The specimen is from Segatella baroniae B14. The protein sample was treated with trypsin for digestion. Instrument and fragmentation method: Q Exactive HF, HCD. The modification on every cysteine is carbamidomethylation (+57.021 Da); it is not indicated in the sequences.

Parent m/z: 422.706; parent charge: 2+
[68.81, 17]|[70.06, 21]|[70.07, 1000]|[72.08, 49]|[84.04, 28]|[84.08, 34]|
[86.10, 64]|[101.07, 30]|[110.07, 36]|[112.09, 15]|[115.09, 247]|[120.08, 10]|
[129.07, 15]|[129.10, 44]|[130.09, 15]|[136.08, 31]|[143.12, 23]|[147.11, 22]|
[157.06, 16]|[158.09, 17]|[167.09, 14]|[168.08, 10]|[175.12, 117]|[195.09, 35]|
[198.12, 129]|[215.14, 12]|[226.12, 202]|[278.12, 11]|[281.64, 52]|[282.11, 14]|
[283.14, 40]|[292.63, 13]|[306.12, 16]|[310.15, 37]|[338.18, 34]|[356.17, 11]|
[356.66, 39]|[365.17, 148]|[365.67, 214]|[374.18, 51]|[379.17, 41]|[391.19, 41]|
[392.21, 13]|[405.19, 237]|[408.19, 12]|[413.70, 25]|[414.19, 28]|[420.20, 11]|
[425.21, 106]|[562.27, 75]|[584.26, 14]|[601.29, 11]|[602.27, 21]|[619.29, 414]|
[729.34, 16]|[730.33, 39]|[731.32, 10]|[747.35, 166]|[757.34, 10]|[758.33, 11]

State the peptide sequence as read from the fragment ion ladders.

The precursor is at m/z 422.706, its charge is 2+, and its neutral mass is 843.397 Da.

Reading the y ions from the C-terminus, with water plus a proton (19.018) as the start:
y1 175.12: +156.10 = R
y2 338.18: +163.06 = Y
y3 425.21: +87.03 = S
y4 562.27: +137.06 = H
y5 619.29: +57.02 = G
y6 747.35: +128.06 = Q
Remaining mass between the last y ion and MH+: 97.05 = P

With a proton (1.007) as the starting point, the b ladder from the N-terminus reads:
b2 226.12: +225.11 = a gap consistent with P + Q
b3 283.14: +57.02 = G
b4 420.20: +137.06 = H
Gap between the last b ion and the whole peptide (MH+, less water): 406.19 = a stretch that the mass alone does not identify

Peptide: PQGHSYR | calculated mass: 843.399 Da.

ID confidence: 0.99
Assigned peaks:
175.12 y1+
338.18 y2+
425.21 y3+
562.27 y4+
281.64 y4++
619.29 y5+
310.15 y5++
747.35 y6+
374.18 y6++
226.12 b2+
283.14 b3+
420.20 b4+
158.09 y1-NH3+
408.19 y3-NH3+
601.29 y5-H2O+
602.27 y5-NH3+
729.34 y6-H2O+
730.33 y6-NH3+
365.17 y6-H2O++
365.67 y6-NH3++
198.12 a2+
413.70 parent-H2O++
414.19 parent-NH3++
167.09 GH-CO internal
195.09 GH internal
70.07 imm. P
84.04 imm. Q-NH3
101.07 imm. Q
110.07 imm. H
112.09 imm. R-NH3
136.08 imm. Y